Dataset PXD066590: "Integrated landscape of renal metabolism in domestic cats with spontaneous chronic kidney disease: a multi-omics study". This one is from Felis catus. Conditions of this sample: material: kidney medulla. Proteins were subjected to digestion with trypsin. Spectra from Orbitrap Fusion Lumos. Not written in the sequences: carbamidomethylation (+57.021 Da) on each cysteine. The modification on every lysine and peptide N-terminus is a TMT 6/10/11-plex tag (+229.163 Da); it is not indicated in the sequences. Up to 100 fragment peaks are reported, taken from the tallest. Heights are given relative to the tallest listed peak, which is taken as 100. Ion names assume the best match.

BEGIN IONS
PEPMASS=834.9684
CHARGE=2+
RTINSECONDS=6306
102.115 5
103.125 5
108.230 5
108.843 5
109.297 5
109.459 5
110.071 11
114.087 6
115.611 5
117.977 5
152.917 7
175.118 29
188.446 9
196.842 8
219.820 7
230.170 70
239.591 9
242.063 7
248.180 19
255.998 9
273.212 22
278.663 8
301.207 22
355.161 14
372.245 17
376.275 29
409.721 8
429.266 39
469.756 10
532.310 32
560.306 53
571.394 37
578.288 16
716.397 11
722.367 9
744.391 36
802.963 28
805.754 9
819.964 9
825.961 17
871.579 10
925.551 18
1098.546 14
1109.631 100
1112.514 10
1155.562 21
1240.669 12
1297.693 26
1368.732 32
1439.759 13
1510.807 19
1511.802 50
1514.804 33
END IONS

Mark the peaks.
m/z 175.12: y1
m/z 230.17: tag ion
m/z 273.21: a1
m/z 301.21: b1
m/z 355.16: PQE internal
m/z 372.25: b2
m/z 429.27: b3
m/z 532.31: a4
m/z 560.31: b4
m/z 571.39: y5
m/z 716.40: a6
m/z 744.39: b6
m/z 825.96: prec-H2O²⁺
m/z 925.55: y8
m/z 1098.55: b9
m/z 1109.63: y10
m/z 1155.56: b10
m/z 1240.67: y11
m/z 1297.69: y12
m/z 1368.73: y13

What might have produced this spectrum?
AAGMPSPQEGLLLR
Estimated confidence: 99%
Also possible: none close

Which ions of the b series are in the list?
b1, b2, b3, b4, b6, b9 and b10.

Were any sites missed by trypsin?
It has none.